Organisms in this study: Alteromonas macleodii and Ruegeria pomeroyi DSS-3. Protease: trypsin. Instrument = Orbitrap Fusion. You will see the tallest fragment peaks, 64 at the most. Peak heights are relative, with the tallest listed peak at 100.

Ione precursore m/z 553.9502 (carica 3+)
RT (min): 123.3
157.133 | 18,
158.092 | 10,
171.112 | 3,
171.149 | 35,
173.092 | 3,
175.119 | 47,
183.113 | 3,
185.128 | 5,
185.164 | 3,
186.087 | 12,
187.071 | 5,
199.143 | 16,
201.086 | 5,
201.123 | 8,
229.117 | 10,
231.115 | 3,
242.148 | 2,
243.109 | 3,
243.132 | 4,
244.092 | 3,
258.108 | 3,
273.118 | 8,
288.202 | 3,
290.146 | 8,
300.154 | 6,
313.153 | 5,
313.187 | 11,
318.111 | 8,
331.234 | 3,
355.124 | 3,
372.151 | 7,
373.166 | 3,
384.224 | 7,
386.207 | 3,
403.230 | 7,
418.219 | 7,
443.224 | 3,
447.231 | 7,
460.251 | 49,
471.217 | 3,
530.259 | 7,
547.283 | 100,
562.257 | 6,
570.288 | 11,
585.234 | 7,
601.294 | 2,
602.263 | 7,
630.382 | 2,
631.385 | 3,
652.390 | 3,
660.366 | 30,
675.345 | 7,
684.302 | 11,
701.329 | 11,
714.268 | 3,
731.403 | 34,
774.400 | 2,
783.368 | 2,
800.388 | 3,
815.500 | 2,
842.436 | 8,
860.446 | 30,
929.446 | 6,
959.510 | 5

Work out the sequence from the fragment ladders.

Taking the precursor at m/z 553.9502 with its charge of 3+, we get a neutral mass of 1658.829 Da.

Beginning at water plus a proton (19.018), read the y ions from the C-terminus:
y1 175.119: +156.101 = R
y2 290.146: +115.027 = D
y3 403.230: +113.084 = L/I
y4 460.251: +57.021 = G
y5 547.283: +87.032 = S
y6 660.366: +113.083 = L/I
y7 731.403: +71.037 = A
y8 860.446: +129.043 = E
y9 959.510: +99.064 = V
Mass difference, last y ion to MH+: 700.33 = a gap (residues unknown)

b series | from N-terminus | start H+ (1.007):
b2 199.143: +198.136 = a mass that would fit V + V
b3 313.187: +114.044 = N
b4 384.224: +71.037 = A
b? 570.288: +186.064 = perhaps W, or A + D, or E + G (order unknown)
b? 701.329: +131.041 = M
b? 800.388: +99.059 = V
b? 929.446: +129.058 = E

From these steps alone: (198.136 Da)NA(186.064 Da)MVEALSGLDR. I and L are not distinguished.

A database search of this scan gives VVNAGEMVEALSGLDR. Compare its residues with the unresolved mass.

198.136: VV, 198.137 by calculation
186.064: GE, 186.064 by calculation
Peptide mass: 1658.830 Da (calculated).

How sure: 0.99
Matched peaks: y1 +R = 175.119 | y2 +D = 290.146 | y3 +L = 403.230 | y4 +G = 460.251 | y5 +S = 547.283 | y6 +L = 660.366 | y7 +A = 731.403 | y8 +E = 860.446 | y9 +V = 959.510 | b2 +VV = 199.143 | b3 +N = 313.187 | b4 +A = 384.224 | b6 +GE = 570.288 | b7 +M = 701.329 | b8 +V = 800.388 | b9 +E = 929.446 | y1-NH3 = 158.092 | y2-NH3 = 273.118 | y3-NH3 = 386.207 | y4-NH3 = 443.224 | y5-NH3 = 530.259 | y8-H2O = 842.436 | y11-H2O^2+ = 601.294 | b7-NH3 = 684.302 | b8-NH3 = 783.368 | a2 = 171.149 | AL-CO internal = 157.133 | GL internal = 171.112 | EA-CO internal = 173.092 | LS-H2O internal = 183.113 | AL internal = 185.128 | NA internal = 186.087 | GE internal = 187.071 | EA internal = 201.086 | LS internal = 201.123 | VE internal = 229.117 | MV internal = 231.115 | NAG internal = 243.109 | AGE internal = 258.108 | VEA internal = 300.154 | GEM internal = 318.111 | NAGE internal = 372.151